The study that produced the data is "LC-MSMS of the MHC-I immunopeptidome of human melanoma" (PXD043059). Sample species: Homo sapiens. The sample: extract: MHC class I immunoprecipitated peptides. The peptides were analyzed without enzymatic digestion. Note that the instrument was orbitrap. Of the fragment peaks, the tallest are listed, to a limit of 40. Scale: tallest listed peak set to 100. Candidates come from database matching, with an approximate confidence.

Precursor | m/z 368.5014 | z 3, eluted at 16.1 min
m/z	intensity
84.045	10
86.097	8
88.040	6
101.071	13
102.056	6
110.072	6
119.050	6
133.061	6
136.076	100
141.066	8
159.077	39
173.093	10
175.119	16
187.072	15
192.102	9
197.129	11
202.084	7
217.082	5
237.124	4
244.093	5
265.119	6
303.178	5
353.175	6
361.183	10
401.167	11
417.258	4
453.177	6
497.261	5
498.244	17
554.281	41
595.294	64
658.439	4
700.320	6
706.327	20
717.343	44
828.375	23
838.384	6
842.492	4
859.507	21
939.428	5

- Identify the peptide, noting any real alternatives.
  DAAEYGGHQR
ID confidence: 99%

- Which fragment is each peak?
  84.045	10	imm(E-H2O)
86.097	8	?
88.040	6	a1
101.071	13	imm(Q)
102.056	6	imm(E)
110.072	6	imm(H)
119.050	6	?
133.061	6	?
136.076	100	imm(Y)
141.066	8	?
159.077	39	a2
173.093	10	?
175.119	16	y1
187.072	15	b2
192.102	9	?
197.129	11	?
202.084	7	?
217.082	5	?
237.124	4	?
244.093	5	?
265.119	6	?
303.178	5	y2
353.175	6	?
361.183	10	?
401.167	11	b8 2+
417.258	4	?
453.177	6	?
497.261	5	y4
498.244	17	?
554.281	41	y5
595.294	64	?
658.439	4	?
700.320	6	y6-NH3
706.327	20	?
717.343	44	y6
828.375	23	y7-H2O
838.384	6	?
842.492	4	?
859.507	21	?
939.428	5	?
Probably mixed in: YTDQPHADR/3 at m/z 368.17, with 265.119 b2 | 361.183 y3 | 498.244 y4 | 595.294 y5 | 838.384 y7 | 939.428 y8